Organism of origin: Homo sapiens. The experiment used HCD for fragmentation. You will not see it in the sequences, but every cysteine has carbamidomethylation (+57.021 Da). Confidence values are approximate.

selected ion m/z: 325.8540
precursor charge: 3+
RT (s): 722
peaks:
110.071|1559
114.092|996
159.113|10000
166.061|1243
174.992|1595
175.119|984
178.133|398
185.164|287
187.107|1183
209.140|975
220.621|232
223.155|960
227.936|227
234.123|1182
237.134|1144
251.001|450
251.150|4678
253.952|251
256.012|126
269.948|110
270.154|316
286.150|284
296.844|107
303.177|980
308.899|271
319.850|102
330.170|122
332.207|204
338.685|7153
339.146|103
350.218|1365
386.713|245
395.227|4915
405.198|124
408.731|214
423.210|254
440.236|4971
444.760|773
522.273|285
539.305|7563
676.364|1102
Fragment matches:
175.119  y1
303.177  y2
440.236  y3
220.621  y3++
539.305  y4
270.154  y4++
676.364  y5
338.685  y5++
395.227  y6++
444.760  y7++
296.844  y7+++
187.107  b2
286.150  y2-NH3
423.210  y3-NH3
522.273  y4-NH3
330.170  y5-NH3++
386.713  y6-NH3++
159.113  a2
319.850  precursor-H2O+++
209.140  int. HV-CO
223.155  int. LH-CO
237.134  int. HV
251.150  int. LH
350.218  int. VLH
110.071  immonium H
Candidate: SVLHVHQR (firm)
Mods: none | Error: -0.8 ppm | Protein match: Zinc finger protein 214 (ZNF214, Q9UL59) | Order not shown by the fragments: none